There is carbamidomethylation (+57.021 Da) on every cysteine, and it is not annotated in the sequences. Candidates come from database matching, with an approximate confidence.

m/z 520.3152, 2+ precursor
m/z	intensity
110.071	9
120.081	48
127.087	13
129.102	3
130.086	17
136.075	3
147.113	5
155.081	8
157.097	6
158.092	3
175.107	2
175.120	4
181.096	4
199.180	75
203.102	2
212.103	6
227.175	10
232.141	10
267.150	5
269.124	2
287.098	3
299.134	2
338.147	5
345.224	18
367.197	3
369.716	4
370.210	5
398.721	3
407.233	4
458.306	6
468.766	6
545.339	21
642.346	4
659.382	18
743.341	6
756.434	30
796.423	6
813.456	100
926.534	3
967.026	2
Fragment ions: 175.120 y1 +R, 232.141 y2 +G, 345.224 y3 +L, 458.306 y4 +I, 545.339 y5 +S, 659.382 y6 +N, 756.434 y7 +P, 813.456 y8 +G, 407.233 y8++, 926.534 y9 +I, 227.175 b2 +LI, 158.092 y1-NH3, 369.716 y7-H2O++, 370.210 y7-NH3++, 796.423 y8-NH3, 398.721 y8-NH3++, 199.180 a2, 127.087 int GP-CO, 155.081 int GP, 212.103 int PN, 269.124 int GPN, 299.134 int PNS
Top candidate: LIGPNSILGR
Estimated probability: 0.99
Elemental formula: C46H82N14O13; Monoisotopic mass: 1038.6186 Da; Source protein: Superoxide dismutase [Cu-Zn] (DASC09_023570, A0AAV5QKD6); Position in protein: 107-116; Observed mass: 1038.616 Da; Stretches of unproven order: none

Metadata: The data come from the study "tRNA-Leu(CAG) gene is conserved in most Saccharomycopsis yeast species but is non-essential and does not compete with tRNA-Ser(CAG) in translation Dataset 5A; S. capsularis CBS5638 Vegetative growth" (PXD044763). Sample organism: Saccharomycopsis capsularis. The study asks whether the tRNA-Leu(CAG) gene retained in Saccharomycopsis yeasts takes part in translation of CUG codons, which are normally read as serine. This dataset holds proteomics of S. capsularis strain CBS5638 grown vegetatively, with peptide fractions and a whole cell lysate analysed to check whether CUG sites are translated as Ser or Leu. Protease for the digest: trypsin. Spectrometer: Q Exactive. Peaks come from MaxQuant's processed lists, in which most multiply charged fragments are given as 1+.